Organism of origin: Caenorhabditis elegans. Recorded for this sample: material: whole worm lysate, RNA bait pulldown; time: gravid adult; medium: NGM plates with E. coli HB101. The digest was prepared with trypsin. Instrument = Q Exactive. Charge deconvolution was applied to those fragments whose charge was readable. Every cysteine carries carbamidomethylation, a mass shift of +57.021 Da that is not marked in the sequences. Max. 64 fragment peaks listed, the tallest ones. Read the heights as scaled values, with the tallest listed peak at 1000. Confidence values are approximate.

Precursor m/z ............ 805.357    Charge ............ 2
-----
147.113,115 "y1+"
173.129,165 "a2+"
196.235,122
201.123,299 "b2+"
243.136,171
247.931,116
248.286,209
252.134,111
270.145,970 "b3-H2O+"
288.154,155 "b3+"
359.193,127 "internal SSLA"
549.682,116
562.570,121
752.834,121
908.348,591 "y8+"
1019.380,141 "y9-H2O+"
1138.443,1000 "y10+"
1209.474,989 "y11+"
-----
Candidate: LSSLATEDDSADEEK
Match probability: 0.90
Modified residues: none
Theoretical neutral mass: 1608.7003 Da
From protein: RRM domain-containing protein (melo-1, Q9U202)
Position in protein: 526-540
Taxon: Caenorhabditis elegans
Residues whose order the peaks leave open: L1-S2, T6-E7, D8-E14